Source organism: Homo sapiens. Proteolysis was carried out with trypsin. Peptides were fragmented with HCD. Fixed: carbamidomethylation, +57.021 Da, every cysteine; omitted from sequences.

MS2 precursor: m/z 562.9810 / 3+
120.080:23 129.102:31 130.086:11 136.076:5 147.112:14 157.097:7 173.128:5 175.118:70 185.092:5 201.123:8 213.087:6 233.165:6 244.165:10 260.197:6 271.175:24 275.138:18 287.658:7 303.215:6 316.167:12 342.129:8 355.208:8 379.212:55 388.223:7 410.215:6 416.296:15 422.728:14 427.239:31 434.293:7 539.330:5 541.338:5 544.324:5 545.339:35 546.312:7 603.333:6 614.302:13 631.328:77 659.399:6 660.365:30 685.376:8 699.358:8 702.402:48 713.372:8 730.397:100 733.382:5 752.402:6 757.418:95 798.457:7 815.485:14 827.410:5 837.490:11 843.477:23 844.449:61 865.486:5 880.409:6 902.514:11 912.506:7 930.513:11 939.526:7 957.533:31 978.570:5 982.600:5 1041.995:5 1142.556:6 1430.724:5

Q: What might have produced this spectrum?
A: {"[Carbamyl]-RVQFGVLSPDELKR": 0.99}

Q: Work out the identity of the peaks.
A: b6 730.397, y6 757.418, b5 631.328, y1 175.118, y7 844.449, y6(2+) 379.212, a6 702.402, y4 545.339, y8 957.533, b3 427.239, GV-28 internal 129.102, y5 660.365, b7 843.477, imm(F) 120.080, y3 416.296, y7(2+) 422.728, a7 815.485, b5-17 614.302, b5(2+) 316.167, a8 902.514, b8 930.513, PDE internal 342.129, LS internal 201.123, b6-17 713.372, GV internal 157.097, y8-18 939.526, b4(2+) 287.658, b8-18 912.506, PD internal 213.087, y2 303.215, b3-17 410.215, a5 603.333, LS-28 internal 173.128, SP internal 185.092

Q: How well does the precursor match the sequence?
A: The m/z calculates to 562.9810, so the error is -0.1 ppm.

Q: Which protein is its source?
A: DNA-directed RNA polymerase II subunit RPB1 (POLR2A, P24928), residues 20 to 33.